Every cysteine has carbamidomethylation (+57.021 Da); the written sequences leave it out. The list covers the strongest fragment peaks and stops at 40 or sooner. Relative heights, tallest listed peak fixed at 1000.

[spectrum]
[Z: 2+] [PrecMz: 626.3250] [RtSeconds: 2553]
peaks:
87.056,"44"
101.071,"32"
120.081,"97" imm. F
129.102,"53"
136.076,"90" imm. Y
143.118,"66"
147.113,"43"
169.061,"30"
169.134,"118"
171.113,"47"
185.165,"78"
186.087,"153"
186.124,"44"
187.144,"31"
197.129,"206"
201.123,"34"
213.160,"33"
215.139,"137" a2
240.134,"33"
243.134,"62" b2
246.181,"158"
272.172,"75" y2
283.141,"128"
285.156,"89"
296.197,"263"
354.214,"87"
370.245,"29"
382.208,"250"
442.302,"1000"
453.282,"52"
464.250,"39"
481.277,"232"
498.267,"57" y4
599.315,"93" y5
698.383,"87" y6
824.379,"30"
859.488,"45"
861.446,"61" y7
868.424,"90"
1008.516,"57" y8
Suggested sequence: EIFYVTPEPR as its M+1 isotope
Certainty: 90%
Formula: C59H87N13O17 | Calculated mass: 1249.6343 Da | Neutral mass: 1250.635 Da (M+1 peak) | Order not fixed by the main ion series: E1-I2, P7-E8, P9-R10

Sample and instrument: This sample is of Synechocystis sp. PCC 6803 substr. GT-I origin. The sample: strain: PCC 6803 substrain GT-I; material: cells; medium: BG-11; setting: turbidostat photobioreactor, artificial day-night light regime, 7% CO2. Cleaved with trypsin. MS instrument: Q Exactive HF | fragmentation: HCD.